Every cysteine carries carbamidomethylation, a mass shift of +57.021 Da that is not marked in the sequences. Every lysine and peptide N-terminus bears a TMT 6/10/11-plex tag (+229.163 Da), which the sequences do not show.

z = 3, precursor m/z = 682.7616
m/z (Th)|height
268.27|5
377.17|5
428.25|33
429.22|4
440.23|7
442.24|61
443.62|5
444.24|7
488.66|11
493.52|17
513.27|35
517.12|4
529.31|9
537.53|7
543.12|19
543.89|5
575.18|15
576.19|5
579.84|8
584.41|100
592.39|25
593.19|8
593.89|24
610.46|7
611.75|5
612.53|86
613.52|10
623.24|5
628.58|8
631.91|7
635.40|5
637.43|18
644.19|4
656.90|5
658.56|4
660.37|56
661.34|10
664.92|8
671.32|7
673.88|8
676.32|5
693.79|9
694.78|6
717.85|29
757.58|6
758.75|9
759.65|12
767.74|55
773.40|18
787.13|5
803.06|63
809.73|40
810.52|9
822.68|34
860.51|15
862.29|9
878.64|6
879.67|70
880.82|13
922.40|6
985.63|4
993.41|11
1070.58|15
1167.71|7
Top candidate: IVAVPLGPPLSLFAPVAR
P(correct): 99%
Chemical formula: C96[13C]4H165N22[15N]O22; Monoisotopic mass: 2045.2604 Da; Error: +1.3 ppm; Intensity explained: 64%; Cleavages seen: 9 of 17; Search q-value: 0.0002
Peak assignments:
- y5, 513.27
- y6 +F, 660.37
- y7 +L, 773.40
- y8 +S, 860.51
- y10 +PL, 1070.58
- y11 +P, 1167.71
- y11^2, 584.41
- y14^2 +PLG, 717.85
- b6, 822.68
- b7 +G, 879.67
- b9^2 +PP, 537.53
- b10^2 +L, 593.89
- b11^2 +S, 637.43
- b12^2 +L, 693.79
- y4 or b2, 442.24
- b4 or y12^2, 612.53
- b13^2 or y15^2, 767.74
- y16^2 or b14^2, 803.06
- y6 isotope, 661.34
- b7 isotope, 880.82

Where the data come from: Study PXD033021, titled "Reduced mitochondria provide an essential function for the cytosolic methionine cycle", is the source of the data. Taxonomy: Paratrimastix pyriformis. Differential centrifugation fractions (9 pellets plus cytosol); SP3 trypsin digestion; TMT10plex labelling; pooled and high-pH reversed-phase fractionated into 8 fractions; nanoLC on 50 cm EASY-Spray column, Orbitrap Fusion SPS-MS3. Sample conditions: material: cells; tmt channels: differential centrifugation subcellular fractions (LOPIT). The peptides come from proteins digested with trypsin. Instrument = Orbitrap Fusion; fragmentation = CID. MS2 resolution: low (0.5 m/z tolerance).